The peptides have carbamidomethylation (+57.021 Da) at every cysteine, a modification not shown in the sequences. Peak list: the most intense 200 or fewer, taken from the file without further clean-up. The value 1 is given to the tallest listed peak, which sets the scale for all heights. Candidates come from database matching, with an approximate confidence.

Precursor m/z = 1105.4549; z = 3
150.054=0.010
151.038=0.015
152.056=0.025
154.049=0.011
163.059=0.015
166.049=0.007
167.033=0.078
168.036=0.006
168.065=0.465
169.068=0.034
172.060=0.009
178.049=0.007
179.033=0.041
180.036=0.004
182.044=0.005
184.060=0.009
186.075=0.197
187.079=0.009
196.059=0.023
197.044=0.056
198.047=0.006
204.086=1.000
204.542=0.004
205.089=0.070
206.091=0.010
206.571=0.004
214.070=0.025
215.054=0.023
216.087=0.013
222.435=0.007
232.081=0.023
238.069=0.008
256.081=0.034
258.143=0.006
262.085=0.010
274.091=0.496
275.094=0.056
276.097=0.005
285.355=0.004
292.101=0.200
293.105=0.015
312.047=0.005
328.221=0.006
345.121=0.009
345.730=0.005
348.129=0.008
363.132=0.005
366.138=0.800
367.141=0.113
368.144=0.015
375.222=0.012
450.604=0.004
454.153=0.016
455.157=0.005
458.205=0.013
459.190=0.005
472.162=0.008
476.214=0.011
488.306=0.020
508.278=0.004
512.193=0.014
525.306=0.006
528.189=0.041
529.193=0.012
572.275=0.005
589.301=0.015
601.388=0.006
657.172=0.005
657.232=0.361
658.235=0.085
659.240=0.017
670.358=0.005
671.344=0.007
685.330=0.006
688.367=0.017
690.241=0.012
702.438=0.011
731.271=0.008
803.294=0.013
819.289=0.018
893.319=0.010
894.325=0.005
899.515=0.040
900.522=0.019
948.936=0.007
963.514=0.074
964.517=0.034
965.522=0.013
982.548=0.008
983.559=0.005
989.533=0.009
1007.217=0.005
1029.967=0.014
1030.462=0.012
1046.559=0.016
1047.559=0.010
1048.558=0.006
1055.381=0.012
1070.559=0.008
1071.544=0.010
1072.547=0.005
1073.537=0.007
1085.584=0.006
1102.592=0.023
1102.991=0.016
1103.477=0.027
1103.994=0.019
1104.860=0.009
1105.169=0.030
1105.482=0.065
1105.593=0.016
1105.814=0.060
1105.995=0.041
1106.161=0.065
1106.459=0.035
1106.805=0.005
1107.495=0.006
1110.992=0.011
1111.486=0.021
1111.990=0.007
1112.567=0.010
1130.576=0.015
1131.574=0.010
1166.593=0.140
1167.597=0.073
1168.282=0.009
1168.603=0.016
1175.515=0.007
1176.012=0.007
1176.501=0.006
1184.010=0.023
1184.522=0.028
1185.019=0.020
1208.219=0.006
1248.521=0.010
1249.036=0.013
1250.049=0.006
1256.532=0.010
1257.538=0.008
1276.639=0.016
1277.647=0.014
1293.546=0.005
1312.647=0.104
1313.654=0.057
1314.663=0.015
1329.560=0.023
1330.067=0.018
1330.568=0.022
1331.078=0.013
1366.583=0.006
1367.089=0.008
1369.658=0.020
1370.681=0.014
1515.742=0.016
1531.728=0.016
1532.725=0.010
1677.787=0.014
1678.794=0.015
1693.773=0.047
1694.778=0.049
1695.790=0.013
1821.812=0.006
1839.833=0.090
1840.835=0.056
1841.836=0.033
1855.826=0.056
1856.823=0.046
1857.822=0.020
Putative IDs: {"N(+2350.83)M(+15.99)TLLVEK": "90%"}
Mods: an N-glycan of composition HexNAc4Hex5Fuc1NeuAc2 on N1 and oxidation on M2
Calculated mass: 3313.3410 Da
Mass error: +0.6 ppm
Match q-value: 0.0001
Identified fragments: 375.222: y3 | 488.306: y4 | 702.438: y6 | 262.085: b2 | 476.214: b4 | 589.301: b5 | 688.367: b6 | 258.143: y2-H2O | 458.205: b4-H2O | 168.065: HexNAc-2H2O oxonium | 186.075: HexNAc-H2O oxonium | 204.086: HexNAc oxonium | 274.091: NeuAc-H2O oxonium | 292.101: NeuAc oxonium | 366.138: HexHexNAc oxonium | 512.193: HexHexNAcFuc oxonium | 528.189: Hex2HexNAc oxonium | 657.232: HexHexNAcNeuAc oxonium | 963.514: Y0 | 1166.593: Y1 | 1312.647: Y1+Fuc | 1369.658: Y2 | 1515.742: Y2+Fuc | 1531.728: Y3 | 1693.773: Y4 | 1855.826: Y5 | 328.221: int. TLL | 169.068: HexNAc-2H2O oxonium iso1 | 187.079: HexNAc-H2O oxonium iso1 | 205.089: HexNAc oxonium iso1 | 206.091: HexNAc oxonium iso2 | 275.094: NeuAc-H2O oxonium iso1 | 276.097: NeuAc-H2O oxonium iso2 | 293.105: NeuAc oxonium iso1 | 367.141: HexHexNAc oxonium iso1 | 368.144: HexHexNAc oxonium iso2 | 529.193: Hex2HexNAc oxonium iso1 | 658.235: HexHexNAcNeuAc oxonium iso1 | 659.240: HexHexNAcNeuAc oxonium iso2 | 964.517: Y0 iso1 | 965.522: Y0 iso2 | 1167.597: Y1 iso1 | 1168.603: Y1 iso2 | 1313.654: Y1+Fuc iso1 | 1314.663: Y1+Fuc iso2 | 1532.725: Y3 iso1 | 1694.778: Y4 iso1 | 1695.790: Y4 iso2 | 1856.823: Y5 iso1 | 1857.822: Y5 iso2

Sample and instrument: Protein digestion was performed with trypsin. The method of fragmentation was HCD.